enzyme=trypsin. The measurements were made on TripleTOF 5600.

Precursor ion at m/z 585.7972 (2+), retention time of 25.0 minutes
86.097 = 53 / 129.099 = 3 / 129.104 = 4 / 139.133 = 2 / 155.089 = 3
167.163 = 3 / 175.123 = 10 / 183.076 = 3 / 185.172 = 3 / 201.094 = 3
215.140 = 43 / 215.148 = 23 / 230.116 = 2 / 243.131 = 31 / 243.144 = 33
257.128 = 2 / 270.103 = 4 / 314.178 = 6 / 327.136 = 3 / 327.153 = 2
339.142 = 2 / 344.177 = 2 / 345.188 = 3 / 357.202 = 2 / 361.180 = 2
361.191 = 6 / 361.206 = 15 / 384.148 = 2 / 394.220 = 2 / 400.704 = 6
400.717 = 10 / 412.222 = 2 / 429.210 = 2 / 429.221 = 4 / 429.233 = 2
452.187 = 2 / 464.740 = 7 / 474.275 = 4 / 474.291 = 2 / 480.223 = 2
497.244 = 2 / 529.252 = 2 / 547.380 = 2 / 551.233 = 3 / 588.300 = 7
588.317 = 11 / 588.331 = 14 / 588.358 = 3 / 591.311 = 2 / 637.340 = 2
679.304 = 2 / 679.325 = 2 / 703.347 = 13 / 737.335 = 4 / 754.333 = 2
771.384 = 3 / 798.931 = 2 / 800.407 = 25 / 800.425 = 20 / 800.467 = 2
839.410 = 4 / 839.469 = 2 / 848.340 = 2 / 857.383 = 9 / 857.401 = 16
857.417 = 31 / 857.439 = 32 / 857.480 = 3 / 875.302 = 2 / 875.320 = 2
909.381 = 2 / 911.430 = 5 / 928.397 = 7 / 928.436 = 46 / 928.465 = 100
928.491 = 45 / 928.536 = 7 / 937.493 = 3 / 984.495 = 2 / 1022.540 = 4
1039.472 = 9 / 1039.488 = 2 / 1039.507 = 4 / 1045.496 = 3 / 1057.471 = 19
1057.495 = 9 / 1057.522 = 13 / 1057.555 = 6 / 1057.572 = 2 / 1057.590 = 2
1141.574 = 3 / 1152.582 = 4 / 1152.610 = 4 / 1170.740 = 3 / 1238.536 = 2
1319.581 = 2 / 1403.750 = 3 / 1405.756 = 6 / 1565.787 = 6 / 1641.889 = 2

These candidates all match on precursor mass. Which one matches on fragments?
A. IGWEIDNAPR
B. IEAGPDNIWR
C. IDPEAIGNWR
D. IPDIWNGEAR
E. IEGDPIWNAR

IEAGPDNIWR, labeled B. Matched fragment ions of the b and y series: 2 for A, 12 for B, 2 for C, 2 for D and 5 for E.

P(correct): 0.99
Annotation: L/I immonium at 86.097; a2 at 215.140; b2 at 243.131; y2-NH3 at 344.177; y2 at 361.191; internal GPDN at 384.148; y6++ at 400.704; y7++ at 429.221; y8++ at 464.740; y3 at 474.275; y9++ at 529.252; y4 at 588.331; b7-H2O at 679.304; y5 at 703.347; y6 at 800.407; y7-H2O at 839.410; y7 at 857.417; y8-NH3 at 911.430; y8 at 928.465; y9-H2O at 1039.488; y9 at 1057.495